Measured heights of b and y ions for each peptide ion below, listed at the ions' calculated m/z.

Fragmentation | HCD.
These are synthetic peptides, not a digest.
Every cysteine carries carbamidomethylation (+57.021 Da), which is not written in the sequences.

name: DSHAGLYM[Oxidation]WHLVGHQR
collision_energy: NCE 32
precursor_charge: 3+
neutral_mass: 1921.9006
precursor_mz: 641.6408
x: [175.119, 203.066, 303.178, 340.125, 411.162, 423.738, 440.236, 468.184, 497.258, 581.268, 590.296, 596.326, 607.756, 664.298, 671.827, 709.410, 728.369, 744.331, 756.880, 792.399, 846.469, 1032.549, 1077.446]
I: [311, 68, 135, 729, 270, 135, 95, 122, 635, 203, 176, 1000, 162, 68, 243, 986, 108, 122, 473, 473, 446, 203, 270]
annotation: ["y1", "b2", "y2", "b3", "b4", "y7++", "y3", "b5", "y4", "b6", "y9++", "y5", "b10++", "b11++", "y10++", "y6", "y11++", "b7", "y12++", "y13++", "y7", "y8", "b9"]

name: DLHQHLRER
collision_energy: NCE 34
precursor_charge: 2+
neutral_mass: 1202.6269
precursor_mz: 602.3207
x: [175.119, 229.118, 304.162, 488.265, 544.807, 900.480, 1029.522]
I: [790, 80, 30, 50, 1000, 60, 110]
annotation: ["y1", "b2", "y2", "y7++", "y8++", "b7", "b8"]

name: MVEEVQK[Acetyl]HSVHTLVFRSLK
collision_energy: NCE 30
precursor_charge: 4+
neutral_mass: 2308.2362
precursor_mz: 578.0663
x: [147.113, 231.116, 360.159, 550.832, 605.300, 607.688, 643.883, 650.398, 650.702, 693.716, 712.412, 726.739, 749.467, 797.465, 861.494, 862.551, 911.028, 963.599, 975.550]
I: [120, 270, 30, 70, 20, 180, 130, 80, 200, 1000, 210, 540, 150, 200, 180, 110, 160, 90, 70]
annotation: ["y1", "b2", "b3", "y9++", "b10++", "y15+++", "y11++", "y5", "y16+++", "y17+++", "y12++", "y18+++", "y6", "y13++", "y14++", "y7", "y15++", "y8", "y16++"]

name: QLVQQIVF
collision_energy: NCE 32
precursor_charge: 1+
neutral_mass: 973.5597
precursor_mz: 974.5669
x: [242.150, 265.155, 341.218, 469.277, 597.336, 710.420, 809.488]
I: [860, 90, 960, 1000, 620, 310, 60]
annotation: ["b2", "y2", "b3", "b4", "b5", "b6", "b7"]

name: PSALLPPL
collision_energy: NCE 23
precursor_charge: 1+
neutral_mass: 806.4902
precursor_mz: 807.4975
x: [229.155, 326.207, 369.213, 439.292, 482.297, 579.350]
I: [10, 1000, 80, 40, 290, 80]
annotation: ["y2", "y3", "b4", "y4", "b5", "b6"]

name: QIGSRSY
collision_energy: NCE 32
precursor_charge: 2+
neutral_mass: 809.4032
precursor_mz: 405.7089
x: [182.081, 269.113, 271.656, 315.172, 425.214, 512.246, 569.268, 682.352]
I: [50, 30, 20, 170, 50, 80, 1000, 70]
annotation: ["y1", "y2", "b5++", "b6++", "y3", "y4", "y5", "y6"]

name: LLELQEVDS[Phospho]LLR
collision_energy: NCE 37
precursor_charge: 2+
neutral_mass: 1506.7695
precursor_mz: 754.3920
x: [175.119, 227.175, 288.203, 356.218, 401.287]
I: [820, 1000, 160, 380, 130]
annotation: ["y1", "b2", "y2", "b3", "y3"]